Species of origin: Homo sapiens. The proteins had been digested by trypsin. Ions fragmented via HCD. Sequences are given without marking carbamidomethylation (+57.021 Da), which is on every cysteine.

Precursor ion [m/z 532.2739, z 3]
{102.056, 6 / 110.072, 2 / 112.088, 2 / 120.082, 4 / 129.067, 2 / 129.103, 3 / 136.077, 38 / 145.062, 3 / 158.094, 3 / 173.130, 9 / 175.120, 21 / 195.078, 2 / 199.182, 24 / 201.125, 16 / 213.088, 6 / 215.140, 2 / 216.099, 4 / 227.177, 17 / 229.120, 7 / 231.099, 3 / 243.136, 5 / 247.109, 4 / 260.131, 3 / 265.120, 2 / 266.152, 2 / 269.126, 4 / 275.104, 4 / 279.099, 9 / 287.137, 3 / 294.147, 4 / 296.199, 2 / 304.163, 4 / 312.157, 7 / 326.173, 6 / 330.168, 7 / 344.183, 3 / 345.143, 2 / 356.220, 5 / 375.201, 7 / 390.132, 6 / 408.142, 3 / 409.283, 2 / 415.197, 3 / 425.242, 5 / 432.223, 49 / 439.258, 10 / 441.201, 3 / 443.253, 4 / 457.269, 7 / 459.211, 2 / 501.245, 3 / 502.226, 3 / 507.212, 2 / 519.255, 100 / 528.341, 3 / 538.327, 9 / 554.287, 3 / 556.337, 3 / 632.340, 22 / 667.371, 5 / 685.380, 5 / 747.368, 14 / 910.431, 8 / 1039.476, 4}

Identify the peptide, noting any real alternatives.
* LLETVEYN[Deamidated]ISGAER	99%

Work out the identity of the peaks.
- immonium E, 102.06
- immonium R-NH3, 112.09
- internal-GA, 129.07
- immonium Y, 136.08
- internal-SG, 145.06
- y1-NH3, 158.09
- internal-TV-CO, 173.13
- y1, 175.12
- a2, 199.18
- internal-TV, 201.13
- internal-ET-H2O, 213.09
- internal-LE-CO, 215.14
- internal-SGA, 216.10
- b2, 227.18
- internal-VE, 229.12
- internal-ET, 231.10
- internal-LE, 243.14
- y5²⁺, 260.13
- internal-YN[Deamidated], 279.10
- y2-NH3, 287.14
- y2, 304.16
- internal-ETV-H2O, 312.16
- internal-LET-H2O, 326.17
- internal-ETV, 330.17
- internal-LET, 344.18
- internal-SGAE, 345.14
- b3, 356.22
- y3, 375.20
- internal-EYN[Deamidated]-H2O, 390.13
- internal-EYN[Deamidated], 408.14
- y4-NH3, 415.20
- y4, 432.22
- b4-H2O, 439.26
- internal-LETV, 443.25
- b4, 457.27
- internal-ETVE, 459.21
- y5-H2O, 501.25
- y5-NH3, 502.23
- internal-VEYN[Deamidated], 507.21
- y5, 519.26
- a5, 528.34
- b5-H2O, 538.33
- b5, 556.34
- y6, 632.34
- b6-H2O, 667.37
- b6, 685.38
- y7, 747.37
- y8, 910.43
- y9, 1039.48

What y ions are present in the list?
y1, y2, y3, y4, y5, y6, y7, y8 and y9.

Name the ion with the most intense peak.
For m/z 519.255, the assignment is y5: the last 5 residues (SGAER), charge 1+.

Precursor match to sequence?
theoretical_mz=532.2701; error=+7.0 ppm.